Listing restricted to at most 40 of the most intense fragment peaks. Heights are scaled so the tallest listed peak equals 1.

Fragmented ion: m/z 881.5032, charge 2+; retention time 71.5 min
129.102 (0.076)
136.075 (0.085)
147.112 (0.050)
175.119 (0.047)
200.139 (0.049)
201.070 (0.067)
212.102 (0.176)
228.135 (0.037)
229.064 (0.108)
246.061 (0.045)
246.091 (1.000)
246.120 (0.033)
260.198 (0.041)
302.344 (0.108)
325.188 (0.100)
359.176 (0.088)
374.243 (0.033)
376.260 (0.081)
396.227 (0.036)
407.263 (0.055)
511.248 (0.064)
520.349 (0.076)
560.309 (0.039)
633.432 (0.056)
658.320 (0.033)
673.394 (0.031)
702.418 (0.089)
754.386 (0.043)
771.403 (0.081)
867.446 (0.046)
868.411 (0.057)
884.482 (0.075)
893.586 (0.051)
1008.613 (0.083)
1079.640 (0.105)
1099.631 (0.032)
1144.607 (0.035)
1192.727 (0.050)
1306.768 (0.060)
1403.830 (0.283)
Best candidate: MNIPNLADFLILFLK 0.99
Monoisotopic mass: 1760.9899 Da
Error: +1.1 ppm
Bond coverage: 12 of 14
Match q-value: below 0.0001
From protein: Uncharacterized protein (QR46_0336, A0A132NZW3)
Protein's organism: Giardia duodenalis
Fragment assignments: 129.102 y1-H2O, 147.112 y1, 200.139 internal NI-CO, 212.102 internal PN, 228.135 internal NI, 229.064 b2-NH3, 246.091 b2, 260.198 y2, 325.188 internal NIP, 359.176 b3, 374.243 internal FLI, 396.227 internal PNLA, 407.263 y3, 511.248 internal PNLAD, 520.349 y4, 633.432 y5, 658.320 internal PNLADF, 702.418 y12(2+), 754.386 b7, 893.586 y7, 1008.613 y8, 1079.640 y9, 1192.727 y10, 1306.768 y11, 1403.830 y12

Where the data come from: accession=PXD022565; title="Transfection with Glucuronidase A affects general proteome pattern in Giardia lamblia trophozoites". The sample material stems from Giardia duodenalis assemblage B. The study tests how stable transfection with a plasmid expressing a foreign gene (E. coli glucuronidase A, GusA, with a puromycin resistance marker) changes the whole proteome of Giardia lamblia WBC6 trophozoites. Untransfected and GusA-transfected trophozoites were compared by label-free shotgun proteomics with three biological replicates each and three repeat injections. Experimental condition: strain: WBC6; material: trophozoites; genotype: wild type (untransfected); medium: modified TYI-S-33. The enzyme used for digestion was trypsin. Fragmentation was carried out by HCD, with Q Exactive HF as the instrument.